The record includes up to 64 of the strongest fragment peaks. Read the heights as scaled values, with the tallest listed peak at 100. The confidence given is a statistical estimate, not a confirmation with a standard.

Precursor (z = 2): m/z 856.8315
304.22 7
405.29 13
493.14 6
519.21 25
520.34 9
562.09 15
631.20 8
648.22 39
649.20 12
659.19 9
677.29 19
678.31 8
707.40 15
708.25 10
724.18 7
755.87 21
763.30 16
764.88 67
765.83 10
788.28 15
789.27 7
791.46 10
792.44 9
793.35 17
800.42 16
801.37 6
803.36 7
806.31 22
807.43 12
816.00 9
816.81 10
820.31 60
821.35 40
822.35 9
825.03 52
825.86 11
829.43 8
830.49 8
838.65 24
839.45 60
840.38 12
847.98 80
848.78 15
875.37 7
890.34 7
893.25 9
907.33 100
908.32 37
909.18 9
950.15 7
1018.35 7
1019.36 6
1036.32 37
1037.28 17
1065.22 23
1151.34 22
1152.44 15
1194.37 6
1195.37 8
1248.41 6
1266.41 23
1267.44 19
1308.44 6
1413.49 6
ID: LADM[Oxidation]DDESGDENTER (0.99)
Elemental formula: C64H101N19O34S; Cleavages seen: 13 of 14; Source protein: Transporter (CGI_10011255, K1RLB2); Protein positions: 15-29; Species: Magallana gigas; Precursor neutral mass: 1711.648 Da; Order taken from the database: E14-R15
Interpreted peaks: 907.33 (y8); 847.98 (p-H2O++); 764.88 (y13++); 820.31 (y7); 821.35 (y7 isotope); 648.22 (y5); 908.32 (y8 isotope); 1036.32 (y9); 519.21 (y4); 1266.41 (y11); 1065.22 (b10); 806.31 (b7); 1151.34 (y10); 755.87 (y13-H2O++); 1267.44 (y11 isotope); 677.29 (b6); 1037.28 (y9 isotope); 763.30 (y6); 800.42 (y14++); 562.09 (b5); 788.28 (b7-H2O); 707.40 (y12++); 1152.44 (y10 isotope); 405.29 (y3); 807.43 (b7 isotope); 520.34 (y4 isotope); 659.19 (b6-H2O); 893.25 (b8); 631.20 (y5-NH3); 678.31 (b6 isotope); 304.22 (y2); 875.37 (b8-H2O); 803.36 (y7-NH3); 1018.35 (y9-H2O); 890.34 (y8-NH3); 789.27 (b7-H2O isotope); 950.15 (b9); 1413.49 (y12); 1308.44 (b12); 1248.41 (y11-H2O); 1194.37 (b11)

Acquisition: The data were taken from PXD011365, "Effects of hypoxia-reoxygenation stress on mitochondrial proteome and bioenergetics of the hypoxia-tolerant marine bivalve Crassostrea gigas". The sample was prepared from Magallana gigas. Sample conditions: material: gill mitochondria; extract: phosphoprotein-enriched mitochondrial proteins. The enzyme used for digestion was trypsin. Fragments were measured at unit resolution, so match them within 0.5 m/z.